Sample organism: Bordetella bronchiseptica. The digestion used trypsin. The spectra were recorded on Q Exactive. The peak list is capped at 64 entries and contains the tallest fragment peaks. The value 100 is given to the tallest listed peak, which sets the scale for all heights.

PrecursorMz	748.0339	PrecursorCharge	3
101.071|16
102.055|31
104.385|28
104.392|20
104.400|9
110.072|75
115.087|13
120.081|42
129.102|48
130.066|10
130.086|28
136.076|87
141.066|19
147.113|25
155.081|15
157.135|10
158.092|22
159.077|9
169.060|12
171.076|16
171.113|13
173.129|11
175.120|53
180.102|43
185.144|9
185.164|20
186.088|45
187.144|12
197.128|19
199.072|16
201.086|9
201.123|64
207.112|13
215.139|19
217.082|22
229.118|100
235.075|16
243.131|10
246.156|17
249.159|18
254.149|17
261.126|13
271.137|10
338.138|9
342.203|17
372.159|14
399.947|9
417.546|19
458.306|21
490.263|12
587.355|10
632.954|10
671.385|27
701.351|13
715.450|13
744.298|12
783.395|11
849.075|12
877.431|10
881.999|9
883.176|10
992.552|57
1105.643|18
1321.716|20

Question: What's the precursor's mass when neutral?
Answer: Using (m/z − 1.00728) × 3, the mass is 2241.080 Da.

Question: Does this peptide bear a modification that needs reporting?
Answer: Yep: oxidation on M4.

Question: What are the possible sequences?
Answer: VEIM(+15.99)SESESELGGYKEVIAR, very high

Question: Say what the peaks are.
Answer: y1 = 175.120, y2 = 246.156, y4 = 458.306, y5 = 587.355, y6 = 715.450, y9 = 992.552, y10 = 1105.643, y12 = 1321.716, y16++ = 877.431, b2 = 229.118, b3 = 342.203, y1-NH3 = 158.092, a2 = 201.123, imm. E = 102.055, imm. Y = 136.076

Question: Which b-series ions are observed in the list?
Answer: b2 and b3.

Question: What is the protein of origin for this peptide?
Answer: Peptide chain release factor 1 (prfA, Q7WQE9), residues 146 to 165.